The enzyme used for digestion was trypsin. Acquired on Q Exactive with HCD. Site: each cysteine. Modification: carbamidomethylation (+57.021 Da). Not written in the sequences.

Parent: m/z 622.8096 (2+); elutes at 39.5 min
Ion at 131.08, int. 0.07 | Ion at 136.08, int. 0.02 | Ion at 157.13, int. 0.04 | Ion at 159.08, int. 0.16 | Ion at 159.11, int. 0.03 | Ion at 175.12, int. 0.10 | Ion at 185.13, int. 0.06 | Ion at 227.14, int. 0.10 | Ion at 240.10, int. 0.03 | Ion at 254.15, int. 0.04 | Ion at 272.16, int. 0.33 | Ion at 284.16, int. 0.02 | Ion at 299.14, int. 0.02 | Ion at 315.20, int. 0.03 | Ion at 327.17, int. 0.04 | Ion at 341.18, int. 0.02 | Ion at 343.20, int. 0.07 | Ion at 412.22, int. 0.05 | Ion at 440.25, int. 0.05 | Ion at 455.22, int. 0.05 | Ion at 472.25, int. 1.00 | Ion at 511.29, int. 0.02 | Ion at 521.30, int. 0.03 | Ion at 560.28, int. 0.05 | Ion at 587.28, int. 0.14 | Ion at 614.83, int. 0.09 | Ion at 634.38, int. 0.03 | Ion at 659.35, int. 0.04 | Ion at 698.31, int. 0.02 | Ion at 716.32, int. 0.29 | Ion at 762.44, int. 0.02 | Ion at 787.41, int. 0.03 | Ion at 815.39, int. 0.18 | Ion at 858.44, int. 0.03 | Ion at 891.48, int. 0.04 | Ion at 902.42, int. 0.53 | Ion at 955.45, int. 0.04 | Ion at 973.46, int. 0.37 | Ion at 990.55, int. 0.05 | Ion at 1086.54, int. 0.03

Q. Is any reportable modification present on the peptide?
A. No reportable modification.

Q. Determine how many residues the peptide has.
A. It contains 12 residues.

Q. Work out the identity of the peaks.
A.
175.12 y1 +R
472.25 y4 +PAE
587.28 y5 +D
716.32 y6 +E
815.39 y7 +V
902.42 y8 +S
973.46 y9 +A
1086.54 y10 +L
159.08 b2 +SA
272.16 b3 +L
343.20 b4 +A
455.22 y4-NH3
698.31 y6-H2O
955.45 y9-H2O
254.15 b3-H2O
412.22 b5-H2O
511.29 b6-H2O
131.08 a2
315.20 a4
157.13 internal AL-CO
185.13 internal AL

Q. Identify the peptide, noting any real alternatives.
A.
#1 SALASVEDPAER (high)

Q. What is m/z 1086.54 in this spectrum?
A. Assignment for m/z 1086.54: y10, i.e. the last 10 residues (LASVEDPAER), charge 1+.

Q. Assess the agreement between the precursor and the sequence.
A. theoretical_mz=622.8095; error=+0.2 ppm.

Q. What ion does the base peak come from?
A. You are looking at y4 at m/z 472.25, which corresponds to the last 4 residues (PAER), charge 1+.